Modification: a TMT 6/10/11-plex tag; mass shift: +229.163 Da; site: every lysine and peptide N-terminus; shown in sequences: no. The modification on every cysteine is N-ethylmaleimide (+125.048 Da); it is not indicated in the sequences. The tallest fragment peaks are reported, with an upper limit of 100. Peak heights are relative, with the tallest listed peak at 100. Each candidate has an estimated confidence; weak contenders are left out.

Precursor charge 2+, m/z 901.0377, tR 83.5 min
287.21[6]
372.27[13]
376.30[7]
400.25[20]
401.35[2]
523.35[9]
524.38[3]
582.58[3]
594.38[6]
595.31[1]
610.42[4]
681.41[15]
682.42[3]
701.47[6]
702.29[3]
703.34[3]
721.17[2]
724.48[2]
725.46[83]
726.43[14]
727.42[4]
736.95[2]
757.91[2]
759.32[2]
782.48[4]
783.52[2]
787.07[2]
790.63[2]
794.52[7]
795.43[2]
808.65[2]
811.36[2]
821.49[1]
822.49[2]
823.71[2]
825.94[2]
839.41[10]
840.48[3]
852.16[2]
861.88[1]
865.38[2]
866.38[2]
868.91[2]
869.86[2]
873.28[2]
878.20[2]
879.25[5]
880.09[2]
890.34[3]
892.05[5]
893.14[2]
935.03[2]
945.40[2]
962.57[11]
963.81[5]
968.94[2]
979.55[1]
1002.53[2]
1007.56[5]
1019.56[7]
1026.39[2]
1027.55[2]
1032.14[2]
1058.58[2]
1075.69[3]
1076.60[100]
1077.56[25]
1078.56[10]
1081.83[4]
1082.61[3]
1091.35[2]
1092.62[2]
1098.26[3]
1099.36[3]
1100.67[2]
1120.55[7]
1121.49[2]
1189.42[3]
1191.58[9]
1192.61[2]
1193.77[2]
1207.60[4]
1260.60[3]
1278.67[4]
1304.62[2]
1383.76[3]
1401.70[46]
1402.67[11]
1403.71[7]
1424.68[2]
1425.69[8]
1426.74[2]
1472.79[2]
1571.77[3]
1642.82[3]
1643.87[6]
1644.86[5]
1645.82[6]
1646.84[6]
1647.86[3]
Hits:
* GLPLDGGPALSAFK | 99%
Formula: C78[13C]8H139N17[15N]2O22
Monoisotopic mass: 1800.0551 Da
Explained intensity: 75%
Bond coverage: 11 of 13
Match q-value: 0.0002
Protein: E3 ubiquitin-protein ligase RNF213 (Rnf213, E9Q555)
Species: Mus musculus
Order not fixed by the main ion series: P3-L4, P8-A9
Ions assigned: 1076.60 is y9, 725.46 is b5, 1401.70 is y12, 1077.56 is y9 13C, 400.25 is b2, 681.41 is y4, 726.43 is b5 13C, 372.27 is a2, 962.57 is y7, 1402.67 is y12 13C, 839.41 is b7, 523.35 is y2, 1191.58 is y10, 1425.69 is b13, 1120.55 is b10, 1019.56 is y8, 376.30 is y1, 794.52 is y5, 701.47 is y12(2+), 287.21 is b1, 594.38 is y3, 892.05 is precursor-18(2+), 1007.56 is b9, 1207.60 is b11, 782.48 is b6, 1278.67 is b12, 610.42 is b4, 840.48 is b7 13C, 1260.60 is b12-18, 682.42 is y4 13C, 1383.76 is y12-18, 524.38 is y2 13C, 1121.49 is b10 13C, 1058.58 is y9-18, 401.35 is b2 13C, 1192.61 is y10 13C, 1426.74 is b13 13C, 795.43 is y5 13C, 783.52 is b6 13C, 595.31 is y3 13C, 821.49 is b7-18

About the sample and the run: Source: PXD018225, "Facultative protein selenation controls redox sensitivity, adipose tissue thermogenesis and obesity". Organism(s): Mus musculus. The proteins were cleaved with trypsin. Fragment spectra were generated by CID and measured on LTQ Orbitrap Velos. The fragment scans are low resolution (about ±0.5 m/z).